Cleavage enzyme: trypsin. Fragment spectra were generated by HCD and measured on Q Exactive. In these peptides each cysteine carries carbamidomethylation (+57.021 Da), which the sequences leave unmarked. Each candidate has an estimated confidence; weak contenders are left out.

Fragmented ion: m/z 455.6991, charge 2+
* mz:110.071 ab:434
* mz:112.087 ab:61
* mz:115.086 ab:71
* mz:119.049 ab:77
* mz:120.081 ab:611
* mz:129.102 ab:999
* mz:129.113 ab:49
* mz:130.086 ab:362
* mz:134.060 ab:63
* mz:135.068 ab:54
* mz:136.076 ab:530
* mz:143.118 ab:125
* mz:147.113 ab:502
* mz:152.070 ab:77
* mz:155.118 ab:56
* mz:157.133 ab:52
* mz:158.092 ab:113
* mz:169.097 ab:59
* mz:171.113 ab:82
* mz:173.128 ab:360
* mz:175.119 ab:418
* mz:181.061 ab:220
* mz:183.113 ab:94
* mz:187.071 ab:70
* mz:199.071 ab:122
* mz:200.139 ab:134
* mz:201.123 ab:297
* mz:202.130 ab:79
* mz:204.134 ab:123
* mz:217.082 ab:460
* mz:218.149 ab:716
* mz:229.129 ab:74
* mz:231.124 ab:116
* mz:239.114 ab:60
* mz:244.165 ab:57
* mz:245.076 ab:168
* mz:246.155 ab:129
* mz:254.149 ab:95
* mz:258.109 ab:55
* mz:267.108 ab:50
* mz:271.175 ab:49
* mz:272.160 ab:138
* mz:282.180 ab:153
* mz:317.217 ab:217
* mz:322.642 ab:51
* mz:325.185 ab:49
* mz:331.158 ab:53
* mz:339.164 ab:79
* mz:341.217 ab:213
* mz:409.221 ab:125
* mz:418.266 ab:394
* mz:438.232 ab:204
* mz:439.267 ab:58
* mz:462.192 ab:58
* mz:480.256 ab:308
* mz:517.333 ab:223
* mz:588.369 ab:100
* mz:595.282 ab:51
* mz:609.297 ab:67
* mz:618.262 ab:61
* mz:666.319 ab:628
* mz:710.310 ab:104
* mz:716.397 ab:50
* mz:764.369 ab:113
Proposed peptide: DEGEAYAR, secure
Formula: C37H55N11O16 | Monoisotopic mass: 909.3828 Da | Precursor error: +0.9 ppm | Neutral mass: 909.384 Da | Order not shown by the fragments: D1-E2
Fragment matches: 112.09 = imm R-17 | 129.11 = imm R | 136.08 = imm Y | 158.09 = y1-17 | 175.12 = y1 | 217.08 = a2 | 229.13 = y2-17 | 245.08 = b2 | 246.16 = y2 | 258.11 = GEA internal | 409.22 = y3 | 480.26 = y4 | 609.30 = y5 | 666.32 = y6